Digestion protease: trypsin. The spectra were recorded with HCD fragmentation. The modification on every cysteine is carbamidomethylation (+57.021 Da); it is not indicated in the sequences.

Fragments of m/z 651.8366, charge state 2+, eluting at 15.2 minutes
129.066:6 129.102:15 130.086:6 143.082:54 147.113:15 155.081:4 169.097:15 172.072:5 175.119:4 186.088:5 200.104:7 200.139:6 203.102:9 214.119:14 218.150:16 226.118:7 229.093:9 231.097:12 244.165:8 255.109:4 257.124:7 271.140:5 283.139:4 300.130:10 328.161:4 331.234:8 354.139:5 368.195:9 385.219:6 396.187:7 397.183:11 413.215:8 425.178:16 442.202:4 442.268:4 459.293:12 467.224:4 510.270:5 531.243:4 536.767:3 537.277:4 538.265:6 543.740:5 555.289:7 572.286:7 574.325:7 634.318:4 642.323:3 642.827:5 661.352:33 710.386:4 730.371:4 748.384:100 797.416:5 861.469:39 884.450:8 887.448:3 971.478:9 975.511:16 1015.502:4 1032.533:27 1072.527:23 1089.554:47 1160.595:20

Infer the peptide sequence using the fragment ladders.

With a charge of 2+, the precursor at m/z 651.8366 amounts to 1301.659 Da as a neutral molecule.

y ions in order from the C-terminus, measured from water plus a proton (19.018):
y1 147.113: +128.095 = K
y2 218.150: +71.037 = A
y3 331.234: +113.084 = L/I
y4 459.293: +128.059 = Q
y5 574.325: +115.032 = D
y6 661.352: +87.027 = S
y7 748.384: +87.032 = S
y8 861.469: +113.085 = L/I
y9 975.511: +114.042 = N
y10 1032.533: +57.022 = G
y11 1089.554: +57.021 = G
y12 1160.595: +71.041 = A
From the last y ion up to MH+: 142.07 = perhaps A + A

b series (read from the N-terminus; start 1.007, a proton):
b2 143.082: +142.075 = perhaps A + A
b3 214.119: +71.037 = A
b4 271.140: +57.021 = G
b5 328.161: +57.021 = G
b6 442.202: +114.041 = N
b7 555.289: +113.087 = L/I
b8 642.323: +87.034 = S

That gives [142.075]AGGNLSSDQLAK; these steps do not settle the rest. L is written for L/I.

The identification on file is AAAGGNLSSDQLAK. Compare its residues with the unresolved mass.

The gap of 142.075 is AA, calculated 142.074.
Total: 1301.658 Da calculated, 1301.659 Da from the precursor.

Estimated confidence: 0.99
Peak identities: y1 147.113, y2 218.150, y3 331.234, y4 459.293, y5 574.325, y6 661.352, y7 748.384, y8 861.469, y9 975.511, y10 1032.533, y11 1089.554, y12 1160.595, b2 143.082, b3 214.119, b4 271.140, b5 328.161, b6 442.202, b7 555.289, b8 642.323, y1-H2O 129.102, y1-NH3 130.086, y2-H2O 200.139, y4-NH3 442.268, y7-H2O 730.371, y10-NH3 1015.502, y11-NH3 1072.527, y11-NH3 2+ 536.767, y12-NH3 2+ 572.286, b6-NH3 425.178, b7-H2O 537.277, b7-NH3 538.265, precursor-H2O 2+ 642.827, internal AG 129.066, internal GN 172.072, internal AGG 186.088, internal AAG 200.104, internal GGN 229.093, internal AAGG 257.124, internal AGGN 300.130